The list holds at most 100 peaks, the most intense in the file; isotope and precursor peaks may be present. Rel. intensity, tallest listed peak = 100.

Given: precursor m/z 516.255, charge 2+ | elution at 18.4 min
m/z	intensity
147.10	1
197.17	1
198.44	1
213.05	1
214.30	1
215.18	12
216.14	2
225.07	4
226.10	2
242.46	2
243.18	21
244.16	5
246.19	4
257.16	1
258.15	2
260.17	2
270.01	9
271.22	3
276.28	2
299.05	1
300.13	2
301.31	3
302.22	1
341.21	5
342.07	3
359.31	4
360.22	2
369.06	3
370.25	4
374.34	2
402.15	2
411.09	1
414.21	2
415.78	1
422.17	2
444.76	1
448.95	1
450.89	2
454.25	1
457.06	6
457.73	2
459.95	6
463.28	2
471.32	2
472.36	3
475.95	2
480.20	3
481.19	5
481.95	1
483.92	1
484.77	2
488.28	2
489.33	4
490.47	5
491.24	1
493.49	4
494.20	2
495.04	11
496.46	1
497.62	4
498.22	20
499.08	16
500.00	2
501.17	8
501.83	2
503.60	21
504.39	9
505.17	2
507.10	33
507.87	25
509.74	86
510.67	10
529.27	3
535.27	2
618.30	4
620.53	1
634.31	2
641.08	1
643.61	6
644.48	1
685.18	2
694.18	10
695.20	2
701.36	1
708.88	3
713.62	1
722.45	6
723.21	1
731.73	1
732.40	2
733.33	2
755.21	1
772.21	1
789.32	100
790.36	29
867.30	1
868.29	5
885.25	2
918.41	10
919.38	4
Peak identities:
* 260.17 = y2+
* 374.34 = y3+
* 618.30 = y5+
* 789.32 = y7+
* 918.41 = y8+
* 243.18 = b2+
* 300.13 = b3+
* 529.27 = b5+
* 225.07 = b2-H2O+
* 868.29 = b8-NH3+
* 215.18 = a2+
* 507.10 = precursor-H2O++
* 790.36 = y7+ M+1
* 919.38 = y8+ M+1
Peptide matches:
1. IEGNDENLK, probability 0.99
Intensity explained: 37%; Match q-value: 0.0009; Observed mass: 1030.495 Da; Order not shown by the fragments: L8-K9

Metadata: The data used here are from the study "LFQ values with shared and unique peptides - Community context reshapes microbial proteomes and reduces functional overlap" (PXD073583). Recorded for this sample: medium: YCFA medium. Peptides were produced with trypsin as the protease. Precursor fragmentation: CID. Low-resolution MS/MS; allow 0.5 m/z on fragment masses.